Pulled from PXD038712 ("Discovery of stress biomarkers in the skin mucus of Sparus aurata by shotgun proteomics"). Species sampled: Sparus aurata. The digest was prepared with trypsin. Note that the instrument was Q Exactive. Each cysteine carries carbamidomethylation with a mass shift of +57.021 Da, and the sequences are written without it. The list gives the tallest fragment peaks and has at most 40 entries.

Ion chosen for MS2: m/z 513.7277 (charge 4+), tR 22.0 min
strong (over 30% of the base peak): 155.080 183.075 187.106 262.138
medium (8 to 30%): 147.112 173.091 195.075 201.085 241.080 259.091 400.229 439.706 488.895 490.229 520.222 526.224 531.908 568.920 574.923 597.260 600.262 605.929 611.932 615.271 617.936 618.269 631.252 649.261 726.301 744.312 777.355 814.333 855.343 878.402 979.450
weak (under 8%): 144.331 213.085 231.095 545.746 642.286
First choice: EAEEERAEETTKEEEDK
Assignment confidence: almost certain
Alternatives: nothing close
Formula: C81H130N22O40; Calculated mass: 2050.8815 Da; Mass error: +0.1 ppm; Observed mass: 2050.882 Da; Stretches of unproven order: E1-A2, A7-E9
Peak identities:
- b2-H2O, 183.075
- y2, 262.138
- y5, 649.261
- y14+++, 574.923
- y15+++ iso1, 618.269
- y1, 147.112
- internal EE-H2O, 241.080
- a2, 173.091
- y15+++, 617.936
- y6, 777.355
- y13+++, 531.908
- y8++, 490.229
- b6-H2O, 726.301
- y12+++, 488.895
- y5-H2O, 631.252
- internal EE, 259.091
- y7++, 439.706
- y4, 520.222
- y7, 878.402
- b2, 201.085
- b6, 744.312
- y8, 979.450
- internal ET-H2O, 213.085
- y9-H2O++, 545.746
- internal ET, 231.095